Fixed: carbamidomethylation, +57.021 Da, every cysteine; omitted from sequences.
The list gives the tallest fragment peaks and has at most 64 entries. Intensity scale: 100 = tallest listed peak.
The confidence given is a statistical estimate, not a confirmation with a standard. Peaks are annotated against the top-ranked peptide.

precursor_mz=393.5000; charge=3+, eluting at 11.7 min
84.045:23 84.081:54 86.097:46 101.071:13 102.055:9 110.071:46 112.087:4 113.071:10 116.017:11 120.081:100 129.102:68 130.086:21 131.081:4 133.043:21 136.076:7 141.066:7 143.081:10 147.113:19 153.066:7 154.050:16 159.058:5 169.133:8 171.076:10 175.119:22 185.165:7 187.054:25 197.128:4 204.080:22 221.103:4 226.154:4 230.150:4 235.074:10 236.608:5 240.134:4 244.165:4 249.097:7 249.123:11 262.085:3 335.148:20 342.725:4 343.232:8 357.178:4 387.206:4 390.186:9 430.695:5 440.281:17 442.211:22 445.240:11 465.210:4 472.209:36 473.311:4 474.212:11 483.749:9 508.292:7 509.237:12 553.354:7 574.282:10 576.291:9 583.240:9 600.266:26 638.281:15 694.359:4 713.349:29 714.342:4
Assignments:
y1	175.119
y2	335.148
y3	472.209
y3(2+)	236.608
y4	600.266
y5	713.349
y5(2+)	357.178
y6(2+)	430.695
y7(2+)	474.212
y4-17	583.240
y7-64(2+)	442.211
y7-18(2+)	465.210
a1	133.043
a2	204.080
immonium Q-17	84.045
immonium L/I	86.097
immonium Q	101.071
immonium H	110.071
immonium R-17	112.087
Candidate sequences:
* CASM(+15.99)LQHCR, very high, 99%
Formula: C44H75N17O15S3 | Calculated monoisotopic mass: 1177.4791 Da | Mass error: -0.8 ppm | Share of listed intensity explained: 38% | Protein: Uncharacterized protein (MEDL_22790, A0A8S3RHA1) | Position in protein: 153-161 | Species: Mytilus edulis | Observed mass: 1177.478 Da

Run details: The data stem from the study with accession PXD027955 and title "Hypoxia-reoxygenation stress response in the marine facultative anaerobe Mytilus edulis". Species: Mytilus edulis. Experimental condition: material: digestive gland mitochondria; extract: phosphoprotein enrichment; treatment: hypoxia-reoxygenation (10 min anoxia, 15 min reoxygenation). Proteolysis was carried out with trypsin. MS/MS acquired on Q Exactive.